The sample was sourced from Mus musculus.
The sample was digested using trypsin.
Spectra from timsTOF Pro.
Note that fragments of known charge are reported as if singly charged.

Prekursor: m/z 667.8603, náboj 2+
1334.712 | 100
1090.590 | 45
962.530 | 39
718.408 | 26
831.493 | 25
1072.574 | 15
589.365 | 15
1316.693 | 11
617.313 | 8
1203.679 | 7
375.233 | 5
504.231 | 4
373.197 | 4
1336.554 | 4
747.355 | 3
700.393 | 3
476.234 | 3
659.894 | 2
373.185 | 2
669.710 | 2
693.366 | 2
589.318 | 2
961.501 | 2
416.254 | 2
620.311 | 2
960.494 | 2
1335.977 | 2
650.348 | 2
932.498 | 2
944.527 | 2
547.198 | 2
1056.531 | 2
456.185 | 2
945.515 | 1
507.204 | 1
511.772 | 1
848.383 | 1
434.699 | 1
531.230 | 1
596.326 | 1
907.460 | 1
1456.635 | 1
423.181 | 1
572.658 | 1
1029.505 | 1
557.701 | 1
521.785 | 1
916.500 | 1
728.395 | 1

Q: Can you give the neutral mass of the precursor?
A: Using (m/z − 1.00728) × 2, the mass is 1333.706 Da.

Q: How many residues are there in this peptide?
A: It has 10 residues.

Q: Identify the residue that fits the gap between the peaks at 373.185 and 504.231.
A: Peak-to-peak difference 131.046; matches methionine (M), residue mass 131.040.

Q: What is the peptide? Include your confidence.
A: MLQMLEK(hib)SLR, probability 90%

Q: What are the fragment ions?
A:
373.185 → b_3
375.233 → y_3
416.254 → y_6++
476.234 → a_4
504.231 → b_4
589.318 → a_5
589.365 → y_4
617.313 → b_5
700.393 → y_5-H2O
718.408 → y_5
831.493 → y_6
932.498 → a_7
944.527 → y_7-H2O
945.515 → y_7-NH3
960.494 → b_7
961.501 → b_7 M+1
962.530 → y_7
1029.505 → b_8-H2O
1072.574 → y_8-H2O
1090.590 → y_8
1203.679 → y_9
1334.712 → prec

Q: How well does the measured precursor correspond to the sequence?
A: The error is -2.8 ppm, given a calculated m/z of 667.8622.

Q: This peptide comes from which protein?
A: Glycine N-acyltransferase (Glyat, Q91XE0), residues 10 to 19.

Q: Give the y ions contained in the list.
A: y3, y4, y5, y6, y7, y8 and y9.

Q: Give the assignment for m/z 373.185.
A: The ion b_3 accounts for m/z 373.185: the first 3 residues (MLQ), charge 1+.